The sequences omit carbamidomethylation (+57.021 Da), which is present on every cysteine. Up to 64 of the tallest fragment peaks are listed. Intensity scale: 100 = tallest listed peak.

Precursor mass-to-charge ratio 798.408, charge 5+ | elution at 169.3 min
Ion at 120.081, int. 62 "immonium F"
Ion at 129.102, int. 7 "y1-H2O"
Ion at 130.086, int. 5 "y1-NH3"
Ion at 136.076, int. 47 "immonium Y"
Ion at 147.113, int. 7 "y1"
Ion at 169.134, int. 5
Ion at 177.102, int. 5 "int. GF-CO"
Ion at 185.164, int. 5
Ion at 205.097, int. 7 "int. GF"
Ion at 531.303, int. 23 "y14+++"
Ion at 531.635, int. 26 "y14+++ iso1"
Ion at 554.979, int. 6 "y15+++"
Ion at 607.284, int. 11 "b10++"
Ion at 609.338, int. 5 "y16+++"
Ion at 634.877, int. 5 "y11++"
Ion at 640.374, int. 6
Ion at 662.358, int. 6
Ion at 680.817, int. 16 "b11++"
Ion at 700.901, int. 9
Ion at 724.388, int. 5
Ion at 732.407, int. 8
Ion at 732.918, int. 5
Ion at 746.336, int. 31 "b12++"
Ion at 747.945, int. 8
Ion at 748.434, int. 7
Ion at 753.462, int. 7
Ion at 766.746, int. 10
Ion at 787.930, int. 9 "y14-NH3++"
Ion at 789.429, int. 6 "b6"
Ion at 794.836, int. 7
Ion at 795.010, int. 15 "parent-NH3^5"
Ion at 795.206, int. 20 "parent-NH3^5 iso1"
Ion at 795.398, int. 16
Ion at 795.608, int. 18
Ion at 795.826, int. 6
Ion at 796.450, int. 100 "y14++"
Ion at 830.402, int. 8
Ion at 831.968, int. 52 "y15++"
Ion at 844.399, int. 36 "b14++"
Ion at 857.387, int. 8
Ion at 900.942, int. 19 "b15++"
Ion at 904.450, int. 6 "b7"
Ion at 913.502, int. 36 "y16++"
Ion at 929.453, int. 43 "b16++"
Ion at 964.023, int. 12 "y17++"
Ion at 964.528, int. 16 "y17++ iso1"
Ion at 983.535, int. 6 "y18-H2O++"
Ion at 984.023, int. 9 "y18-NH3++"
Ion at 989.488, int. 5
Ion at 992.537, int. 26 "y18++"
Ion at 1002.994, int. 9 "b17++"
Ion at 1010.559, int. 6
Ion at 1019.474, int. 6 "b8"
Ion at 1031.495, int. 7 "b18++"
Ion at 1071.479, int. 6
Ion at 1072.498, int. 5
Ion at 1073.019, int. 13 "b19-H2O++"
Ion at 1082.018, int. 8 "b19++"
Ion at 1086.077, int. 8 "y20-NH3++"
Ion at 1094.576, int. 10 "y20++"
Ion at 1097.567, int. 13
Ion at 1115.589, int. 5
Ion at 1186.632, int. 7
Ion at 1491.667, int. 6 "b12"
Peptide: YQRVELN(deam)DGHFMPVLGFGTYAPPEVPRNRAVEVTK (0.85); YQ(deam)RVELNDGHFMPVLGFGTYAPPEVPRNRAVEVTK (0.05)
PTMs: deamidation on N7; Elemental formula: C180H275N49O52S; Matched intensity: 79%; From protein: Aldo-keto reductase family 1 member C4 (AKR1C4, P17516); Location: 5-39; Residues whose order the peaks leave open: Y1-L6, G9-H10, P13-V14, P22-E24, V25-T34

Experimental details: Derived from Homo sapiens. Sample details: method: Q Exactive, LC-MS/MS. Digested with trypsin. Fragmentation used: HCD.